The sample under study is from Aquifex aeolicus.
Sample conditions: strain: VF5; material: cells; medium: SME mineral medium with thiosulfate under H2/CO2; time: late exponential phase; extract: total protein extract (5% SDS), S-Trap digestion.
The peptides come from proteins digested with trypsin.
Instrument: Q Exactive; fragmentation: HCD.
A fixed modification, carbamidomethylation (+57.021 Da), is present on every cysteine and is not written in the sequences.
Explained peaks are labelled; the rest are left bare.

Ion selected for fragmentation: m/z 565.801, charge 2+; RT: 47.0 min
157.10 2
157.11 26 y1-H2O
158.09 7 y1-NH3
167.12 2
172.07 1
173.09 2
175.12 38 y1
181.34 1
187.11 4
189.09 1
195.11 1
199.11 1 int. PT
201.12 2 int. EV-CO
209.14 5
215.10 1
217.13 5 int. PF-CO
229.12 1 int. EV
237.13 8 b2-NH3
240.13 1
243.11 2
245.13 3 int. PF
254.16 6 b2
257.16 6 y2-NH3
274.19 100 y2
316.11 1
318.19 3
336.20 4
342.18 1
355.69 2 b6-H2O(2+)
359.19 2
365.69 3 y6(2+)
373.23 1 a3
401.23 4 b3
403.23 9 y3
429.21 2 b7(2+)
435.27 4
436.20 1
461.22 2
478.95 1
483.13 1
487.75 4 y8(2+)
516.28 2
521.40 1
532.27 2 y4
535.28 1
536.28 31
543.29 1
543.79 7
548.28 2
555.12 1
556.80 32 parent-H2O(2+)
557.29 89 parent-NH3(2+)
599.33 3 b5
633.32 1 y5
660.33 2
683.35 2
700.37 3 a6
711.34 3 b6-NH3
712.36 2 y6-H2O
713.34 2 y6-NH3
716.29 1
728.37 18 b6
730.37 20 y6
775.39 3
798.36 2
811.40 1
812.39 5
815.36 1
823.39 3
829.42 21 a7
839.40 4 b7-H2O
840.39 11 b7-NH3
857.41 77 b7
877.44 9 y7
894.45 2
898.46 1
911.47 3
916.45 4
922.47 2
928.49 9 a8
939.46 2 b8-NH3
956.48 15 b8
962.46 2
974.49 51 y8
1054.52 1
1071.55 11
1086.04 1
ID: RPFPTEEVR (very strong, 99%)
Modifications: none | Formula: C50H79N15O15 | Monoisotopic mass: 1129.5880 Da | Explained intensity: 81% | Protein's organism: Aquifex aeolicus | Neutral mass: 1129.587 Da | Specificity: one end was not made by the enzyme | Order not shown by the fragments: none